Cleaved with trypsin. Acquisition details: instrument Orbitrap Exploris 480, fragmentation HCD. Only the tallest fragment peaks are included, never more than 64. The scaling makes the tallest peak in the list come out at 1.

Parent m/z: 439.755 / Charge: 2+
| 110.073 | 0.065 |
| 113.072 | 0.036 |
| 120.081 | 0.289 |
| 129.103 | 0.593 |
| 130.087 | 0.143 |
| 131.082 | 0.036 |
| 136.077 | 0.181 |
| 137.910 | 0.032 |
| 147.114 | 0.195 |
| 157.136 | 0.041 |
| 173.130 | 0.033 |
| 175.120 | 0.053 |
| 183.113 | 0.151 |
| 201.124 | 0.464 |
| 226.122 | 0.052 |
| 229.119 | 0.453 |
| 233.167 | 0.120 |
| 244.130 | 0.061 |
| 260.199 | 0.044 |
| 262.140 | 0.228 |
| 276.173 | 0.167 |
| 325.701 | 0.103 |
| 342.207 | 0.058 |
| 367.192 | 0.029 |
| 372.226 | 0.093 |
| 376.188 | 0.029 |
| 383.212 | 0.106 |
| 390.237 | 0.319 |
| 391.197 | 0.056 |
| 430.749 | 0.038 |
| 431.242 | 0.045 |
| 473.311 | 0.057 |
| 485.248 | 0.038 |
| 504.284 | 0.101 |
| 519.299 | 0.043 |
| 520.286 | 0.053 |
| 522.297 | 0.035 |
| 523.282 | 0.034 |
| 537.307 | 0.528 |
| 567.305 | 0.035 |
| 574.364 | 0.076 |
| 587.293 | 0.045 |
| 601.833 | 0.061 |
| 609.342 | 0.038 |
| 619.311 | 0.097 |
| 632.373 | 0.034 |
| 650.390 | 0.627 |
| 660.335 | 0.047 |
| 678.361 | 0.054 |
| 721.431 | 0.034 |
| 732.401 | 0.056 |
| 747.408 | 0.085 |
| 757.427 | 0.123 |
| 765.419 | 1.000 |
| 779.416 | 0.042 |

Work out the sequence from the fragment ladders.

Precursor m/z 439.755, charge 2+, neutral mass 877.495 Da.

y ions, from the C-terminus, starting at water plus a proton (19.018):
y1 147.114: +128.096 = K
y2 262.140: +115.026 = D
y3 390.237: +128.097 = K
y4 537.307: +147.070 = F
y5 650.390: +113.083 = L/I
y6 765.419: +115.029 = D
What is left from the last y ion to MH+: 113.08 = L/I

b series, reading in from the N-terminus, initial value a proton (1.007):
b2 229.119: +228.112 = a gap, perhaps D + L/I, or E + V, or M + P
b3 342.207: +113.088 = L/I
b? 732.401: +390.194 = a stretch of undetermined residues
(MH+ - H2O) less the final b ion: 128.09 = K

The matched peptide reads LDLFKDK and has a calculated mass of 877.491 Da. Caveat: nothing in these steps tells L from I.

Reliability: confident, 99%
Peak labels: {"120.081": "immonium F", "129.103": "y1-H2O", "130.087": "y1-NH3", "147.114": "y1", "201.124": "a2", "229.119": "b2", "244.130": "y2-H2O", "262.140": "y2", "276.173": "int(FK)", "325.701": "y5++", "342.207": "b3", "372.226": "y3-H2O", "376.188": "int(DLF)", "383.212": "y6++", "390.237": "y3", "391.197": "int(FKD)", "430.749": "precursor-H2O++", "431.242": "precursor-NH3++", "504.284": "int(DLFK)", "519.299": "y4-H2O", "537.307": "y4", "650.390": "y5", "732.401": "b6", "747.408": "y6-H2O", "765.419": "y6"}